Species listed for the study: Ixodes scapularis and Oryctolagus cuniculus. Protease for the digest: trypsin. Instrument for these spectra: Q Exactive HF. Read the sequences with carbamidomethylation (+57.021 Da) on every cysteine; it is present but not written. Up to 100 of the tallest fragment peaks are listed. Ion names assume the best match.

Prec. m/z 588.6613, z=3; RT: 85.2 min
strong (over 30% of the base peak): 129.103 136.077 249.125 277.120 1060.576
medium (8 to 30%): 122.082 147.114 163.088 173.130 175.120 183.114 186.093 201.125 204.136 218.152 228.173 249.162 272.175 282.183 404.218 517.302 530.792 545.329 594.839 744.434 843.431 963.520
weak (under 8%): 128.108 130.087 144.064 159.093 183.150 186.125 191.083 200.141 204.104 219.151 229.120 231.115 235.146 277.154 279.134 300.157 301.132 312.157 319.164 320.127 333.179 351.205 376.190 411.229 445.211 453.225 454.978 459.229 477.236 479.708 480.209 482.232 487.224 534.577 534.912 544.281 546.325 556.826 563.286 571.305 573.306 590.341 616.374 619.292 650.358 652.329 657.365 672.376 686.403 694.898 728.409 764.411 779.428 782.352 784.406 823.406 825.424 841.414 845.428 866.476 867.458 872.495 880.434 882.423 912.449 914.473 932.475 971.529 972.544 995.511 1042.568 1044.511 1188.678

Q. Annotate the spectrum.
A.
mz,ion
129.103,y1-H2O
130.087,y1-NH3
136.077,immonium Y
147.114,y1
200.141,y2-H2O
201.125,y2-NH3
218.152,y2
228.173,internal VK
229.120,internal EV
249.125,a2
277.120,b2
300.157,internal LAD
333.179,y3
376.190,b3
404.218,y4
445.211,internal PPSY
459.229,b4-H2O
477.236,b4
517.302,y5
530.792,y10²⁺
544.281,internal PPSYV
594.839,y11²⁺
616.374,y6
657.365,internal PPSYVL
672.376,b12-NH3²⁺
694.898,y13²⁺
744.434,y14²⁺
866.476,y8
963.520,y9
1042.568,y10-H2O
1060.576,y10
1188.678,y11

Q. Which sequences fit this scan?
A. FEVTVKPPSYVLADAK
Chance of being right: 99%

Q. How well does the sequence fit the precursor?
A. Against the calculated m/z of 588.6575, the error is +6.5 ppm.

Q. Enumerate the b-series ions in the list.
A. b2, b3 and b4.